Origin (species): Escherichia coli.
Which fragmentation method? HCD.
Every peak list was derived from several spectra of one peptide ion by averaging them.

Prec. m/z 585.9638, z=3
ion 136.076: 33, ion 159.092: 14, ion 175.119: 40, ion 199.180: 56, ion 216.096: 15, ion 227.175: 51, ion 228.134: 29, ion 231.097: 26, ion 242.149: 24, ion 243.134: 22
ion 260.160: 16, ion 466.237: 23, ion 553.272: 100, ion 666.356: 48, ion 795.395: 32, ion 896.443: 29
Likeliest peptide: LLMQGMSVTEISQYR
Match confidence: 99%
Chemical formula: C75H126N20O24S2; From protein: Cyclic di-GMP phosphodiesterase PdeL (pdeL, P21514); Protein positions: 35-49; Order not fixed by the main ion series: M3-V8, Q13-Y14
Annotation: 175.119 [y1 +R], 466.237 [y3 +QY], 553.272 [y4 +S], 666.356 [y5 +I], 795.395 [y6 +E], 896.443 [y7 +T], 227.175 [b2 +LL], 199.180 [a2], 216.096 [int(SQ)], 231.097 [int(TE)], 243.134 [int(EI)], 136.076 [immonium Y]